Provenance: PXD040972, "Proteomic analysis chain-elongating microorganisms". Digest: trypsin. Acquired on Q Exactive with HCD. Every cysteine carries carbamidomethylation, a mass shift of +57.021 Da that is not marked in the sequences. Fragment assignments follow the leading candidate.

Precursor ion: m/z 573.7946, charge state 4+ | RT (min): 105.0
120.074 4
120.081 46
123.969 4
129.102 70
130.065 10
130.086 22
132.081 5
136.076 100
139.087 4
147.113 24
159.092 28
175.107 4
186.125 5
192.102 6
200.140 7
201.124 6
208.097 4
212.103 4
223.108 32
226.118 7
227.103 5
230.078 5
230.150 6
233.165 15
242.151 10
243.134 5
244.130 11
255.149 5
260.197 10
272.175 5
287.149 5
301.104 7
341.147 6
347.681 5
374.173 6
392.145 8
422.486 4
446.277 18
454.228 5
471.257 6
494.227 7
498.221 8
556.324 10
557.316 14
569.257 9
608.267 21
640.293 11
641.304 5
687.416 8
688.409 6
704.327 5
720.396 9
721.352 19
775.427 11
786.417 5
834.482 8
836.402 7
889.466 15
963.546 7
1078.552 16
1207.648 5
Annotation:
ion	m/z
y1+	147.113
y2+	260.197
y3+	446.277
y5+	687.416
y6+	834.482
y7+	963.546
y8+	1078.552
y12++	786.417
b4+	494.227
b5+	608.267
b6+	721.352
y1-H2O+	129.102
y1-NH3+	130.086
y4-H2O+	556.324
y4-NH3+	557.316
b6-NH3+	704.327
a2+	223.108
int DN	230.078
int TK	230.150
int LQ	242.151
int KD	244.130
int DEF	392.145
int KDNL	471.257
immonium F	120.081
immonium Y	136.076
immonium W	159.092
Potential peptides:
1. SYKDNLYTTKDEFLQWIK - 99%
PTMs: none | Calculated mass: 2291.1474 Da | Error: +0.8 ppm | Share of listed intensity explained: 69% | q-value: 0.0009 | Precursor neutral mass: 2291.149 Da | Residues whose order the peaks leave open: S1-D4, Y7-K10, L14-Q15